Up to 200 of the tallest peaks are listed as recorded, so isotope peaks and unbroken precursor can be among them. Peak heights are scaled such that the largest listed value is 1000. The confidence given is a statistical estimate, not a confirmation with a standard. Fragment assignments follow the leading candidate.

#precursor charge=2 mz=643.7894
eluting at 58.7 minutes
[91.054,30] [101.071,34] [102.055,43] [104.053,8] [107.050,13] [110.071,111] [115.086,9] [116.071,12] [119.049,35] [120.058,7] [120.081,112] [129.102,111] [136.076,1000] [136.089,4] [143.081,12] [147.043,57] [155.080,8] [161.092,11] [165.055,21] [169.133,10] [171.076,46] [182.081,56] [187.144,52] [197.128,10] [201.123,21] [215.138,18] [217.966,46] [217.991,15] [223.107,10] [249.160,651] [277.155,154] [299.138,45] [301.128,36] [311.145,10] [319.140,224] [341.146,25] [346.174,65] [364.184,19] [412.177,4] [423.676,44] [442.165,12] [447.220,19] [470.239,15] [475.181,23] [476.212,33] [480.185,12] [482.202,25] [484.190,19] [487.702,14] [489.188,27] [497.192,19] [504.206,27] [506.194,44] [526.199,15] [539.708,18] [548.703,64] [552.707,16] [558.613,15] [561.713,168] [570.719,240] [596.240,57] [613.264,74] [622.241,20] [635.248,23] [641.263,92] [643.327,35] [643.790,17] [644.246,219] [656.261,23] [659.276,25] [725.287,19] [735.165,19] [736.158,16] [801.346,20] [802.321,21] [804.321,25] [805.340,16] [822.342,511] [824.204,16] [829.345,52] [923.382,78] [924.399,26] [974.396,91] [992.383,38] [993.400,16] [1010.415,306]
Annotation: 136.08 imm Y | 249.16 a2 | 822.34 y6 | 1010.42 y8 | 319.14 y2 | 277.16 b2 | 110.07 imm H | 641.26 internal PENYH | 923.38 y7 | 346.17 b3-H2O | 596.24 y4 | 182.08 y1 | 102.06 imm E | 301.13 y2-H2O | 504.21 internal PENY | 482.20 y3 | 804.32 y6-H2O | 341.15 internal PEN | 201.12 internal LS | 364.18 b3 | 447.22 b4-H2O | 497.19 y8-NH3^2 | 725.29 y5 | 643.79 precursor^2 | 993.40 y8-NH3
Plausible peptides:
  YLSTPENYHY (confidence 99%)
PTMs: none; Theoretical neutral mass: 1285.5615 Da; Precursor mass error: +2.1 ppm; Explained intensity: 62%; Backbone bonds with an ion: 8 of 9; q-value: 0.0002; Organism: Homo sapiens; Precursor neutral mass: 1285.564 Da

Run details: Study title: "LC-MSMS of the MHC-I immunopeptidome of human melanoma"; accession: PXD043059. Sample species: Homo sapiens. Conditions of this sample: extract: MHC class I immunoprecipitated peptides. No protease was added before measurement. MS instrument: orbitrap.